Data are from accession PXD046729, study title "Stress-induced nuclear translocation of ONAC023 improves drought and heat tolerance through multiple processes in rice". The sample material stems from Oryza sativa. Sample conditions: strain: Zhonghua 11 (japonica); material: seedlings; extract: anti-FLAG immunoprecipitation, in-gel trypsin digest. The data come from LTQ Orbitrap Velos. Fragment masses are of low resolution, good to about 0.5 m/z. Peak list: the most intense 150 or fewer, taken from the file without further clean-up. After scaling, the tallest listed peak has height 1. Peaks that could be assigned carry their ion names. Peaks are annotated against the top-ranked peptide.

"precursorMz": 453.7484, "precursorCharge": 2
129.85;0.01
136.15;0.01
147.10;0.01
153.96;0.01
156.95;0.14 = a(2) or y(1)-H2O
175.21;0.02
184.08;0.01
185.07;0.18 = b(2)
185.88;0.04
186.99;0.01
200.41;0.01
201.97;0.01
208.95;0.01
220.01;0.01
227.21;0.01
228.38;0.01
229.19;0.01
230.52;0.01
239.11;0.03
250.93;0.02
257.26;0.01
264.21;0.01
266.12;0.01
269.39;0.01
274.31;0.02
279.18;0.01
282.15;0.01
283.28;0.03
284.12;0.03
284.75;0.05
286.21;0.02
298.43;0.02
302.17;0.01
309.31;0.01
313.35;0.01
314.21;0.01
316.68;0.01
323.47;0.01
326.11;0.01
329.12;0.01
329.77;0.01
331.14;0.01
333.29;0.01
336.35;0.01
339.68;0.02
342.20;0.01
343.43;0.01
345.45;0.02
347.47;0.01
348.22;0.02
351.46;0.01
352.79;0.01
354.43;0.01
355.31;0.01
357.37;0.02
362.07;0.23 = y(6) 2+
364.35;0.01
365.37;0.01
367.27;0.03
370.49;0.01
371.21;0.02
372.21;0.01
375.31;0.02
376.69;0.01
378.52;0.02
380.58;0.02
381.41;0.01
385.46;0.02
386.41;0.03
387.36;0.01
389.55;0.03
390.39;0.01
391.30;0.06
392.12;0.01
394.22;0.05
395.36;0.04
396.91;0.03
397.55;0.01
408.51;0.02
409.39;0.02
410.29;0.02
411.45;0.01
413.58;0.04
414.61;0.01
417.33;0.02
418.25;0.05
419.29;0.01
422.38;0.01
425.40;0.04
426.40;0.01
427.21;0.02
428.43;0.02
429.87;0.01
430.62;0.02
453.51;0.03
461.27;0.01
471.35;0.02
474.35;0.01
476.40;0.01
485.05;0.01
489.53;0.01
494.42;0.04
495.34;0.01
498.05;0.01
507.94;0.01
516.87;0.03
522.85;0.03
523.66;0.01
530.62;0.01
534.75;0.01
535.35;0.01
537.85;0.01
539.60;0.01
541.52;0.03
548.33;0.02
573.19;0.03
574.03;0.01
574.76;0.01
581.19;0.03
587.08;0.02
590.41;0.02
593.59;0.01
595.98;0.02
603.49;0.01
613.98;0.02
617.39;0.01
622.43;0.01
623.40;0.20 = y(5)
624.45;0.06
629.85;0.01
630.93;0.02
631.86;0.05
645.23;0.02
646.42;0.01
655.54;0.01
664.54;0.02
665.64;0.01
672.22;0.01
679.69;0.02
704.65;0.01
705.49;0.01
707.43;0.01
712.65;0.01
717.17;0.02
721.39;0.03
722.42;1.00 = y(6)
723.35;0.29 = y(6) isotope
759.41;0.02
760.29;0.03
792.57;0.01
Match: ALVAT(+79.97)PVR (99%)
Modified residues: phosphorylation on T5 | Precursor mass error: +9.6 ppm | Observed mass: 905.482 Da | Residues whose order the peaks leave open: A1-L2, A4-R8